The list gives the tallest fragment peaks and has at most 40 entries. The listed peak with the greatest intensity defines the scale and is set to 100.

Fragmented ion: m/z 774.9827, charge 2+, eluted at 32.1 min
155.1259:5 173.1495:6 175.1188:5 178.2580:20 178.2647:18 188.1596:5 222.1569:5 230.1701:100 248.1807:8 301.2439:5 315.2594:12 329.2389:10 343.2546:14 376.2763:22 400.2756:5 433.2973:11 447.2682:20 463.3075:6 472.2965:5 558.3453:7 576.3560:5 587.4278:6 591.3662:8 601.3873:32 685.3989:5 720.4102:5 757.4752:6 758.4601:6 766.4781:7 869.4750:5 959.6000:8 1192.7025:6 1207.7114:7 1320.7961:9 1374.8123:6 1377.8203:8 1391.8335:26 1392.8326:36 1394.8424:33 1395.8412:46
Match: (+229.16)-IEK(+229.16)EQSK(+229.16) (confidence 0.90)
Precursor mass error: +1.1 ppm; Share of listed intensity explained: 31%; Backbone bonds with an ion: 6 of 6; Precursor neutral mass: 1547.951 Da; Order not fixed by the main ion series: none
Peak labels: intact tag = 230.1701 | a1 = 315.2594 | b1 = 343.2546 | y1 = 376.2763 | y2 = 463.3075 | b2 = 472.2965 | y3 = 591.3662 | y4 = 720.4102

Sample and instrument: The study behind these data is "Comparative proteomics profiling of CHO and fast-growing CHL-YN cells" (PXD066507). Sampled organism(s): Cricetulus griseus. The sample: tmt channels: CHO-K1-IgG cells, CHL-YN-IgG cells, lung tissue (triplicates); fraction: 12. Cleaved with trypsin. Mass spectrometer Orbitrap Fusion Lumos, fragmentation HCD.